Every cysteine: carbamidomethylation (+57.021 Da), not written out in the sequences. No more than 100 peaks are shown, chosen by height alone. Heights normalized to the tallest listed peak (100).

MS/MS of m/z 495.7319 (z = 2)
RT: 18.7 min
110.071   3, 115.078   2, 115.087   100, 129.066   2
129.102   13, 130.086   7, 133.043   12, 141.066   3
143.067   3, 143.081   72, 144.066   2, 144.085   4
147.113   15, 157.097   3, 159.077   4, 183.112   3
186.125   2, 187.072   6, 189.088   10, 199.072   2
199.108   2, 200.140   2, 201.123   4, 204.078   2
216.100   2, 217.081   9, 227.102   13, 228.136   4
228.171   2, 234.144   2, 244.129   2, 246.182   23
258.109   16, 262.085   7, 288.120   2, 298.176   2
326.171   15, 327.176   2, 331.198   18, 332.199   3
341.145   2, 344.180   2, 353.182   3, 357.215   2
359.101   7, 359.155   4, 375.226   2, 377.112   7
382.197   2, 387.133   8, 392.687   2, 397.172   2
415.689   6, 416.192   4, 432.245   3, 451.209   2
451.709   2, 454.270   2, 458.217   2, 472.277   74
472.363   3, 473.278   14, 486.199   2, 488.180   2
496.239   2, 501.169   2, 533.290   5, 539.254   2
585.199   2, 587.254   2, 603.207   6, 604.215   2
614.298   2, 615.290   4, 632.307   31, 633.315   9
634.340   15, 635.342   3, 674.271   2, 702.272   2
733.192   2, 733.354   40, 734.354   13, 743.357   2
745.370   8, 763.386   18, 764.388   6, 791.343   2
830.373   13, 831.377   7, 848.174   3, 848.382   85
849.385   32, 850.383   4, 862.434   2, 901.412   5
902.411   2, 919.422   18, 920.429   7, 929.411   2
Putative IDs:
#1 AADTCPEVK	99%
Modifications: only the fixed ones; Formula: C40H67N11O16S; Theoretical neutral mass: 989.4488 Da; Mass error: +0.5 ppm; Intensity explained: 81%; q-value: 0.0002; Measured neutral mass: 989.449 Da; Termini: one end was not made by the enzyme
Labelled peaks: 115.087 is a2+ | 129.102 is y1-H2O+ | 130.086 is y1-NH3+ | 133.043 is imm. C(cam) | 143.081 is b2+ | 144.085 is b2+ isotope | 147.113 is y1+ | 159.077 is int. AD-CO | 187.072 is int. AD | 189.088 is int. DT-CO | 199.072 is int. DT-H2O | 199.108 is int. PE-CO | 217.081 is int. DT | 227.102 is int. PE | 228.171 is y2-H2O+ | 246.182 is y2+ | 258.109 is b3+ | 262.085 is int. TC | 288.120 is int. ADT | 326.171 is int. PEV | 327.176 is int. PEV isotope | 341.145 is b4-H2O+ | 357.215 is y3-H2O+ | 359.101 is int. DTC-H2O | 359.155 is b4+ | 375.226 is y3+ | 377.112 is int. DTC | 387.133 is int. CPE | 415.689 is y7-H2O++ | 416.192 is y7-H2O++ isotope | 451.209 is y8-H2O++ | 454.270 is y4-H2O+ | 472.277 is y4+ | 473.278 is y4+ isotope | 486.199 is int. CPEV | 488.180 is int. TCPE | 614.298 is y5-H2O+ | 632.307 is y5+ | 633.315 is y5+ isotope | 733.354 is y6+ | 734.354 is y6+ isotope | 830.373 is y7-H2O+ | 831.377 is y7-H2O+ isotope | 848.382 is y7+ | 849.385 is y7+ isotope | 850.383 is y7+ 2nd isotope | 901.412 is y8-H2O+ | 902.411 is y8-H2O+ isotope | 919.422 is y8+ | 920.429 is y8+ isotope

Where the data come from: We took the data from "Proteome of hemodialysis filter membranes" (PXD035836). Species: Homo sapiens. Sample details: material: hemodialysis membrane eluate; clinical group: end stage renal disease; treatment: hemodialysis; extract: chaotropic buffer elution; time: day 5; method: Orbitrap Exploris 480 with FAIMS. Digest: trypsin. Dissociation method: HCD.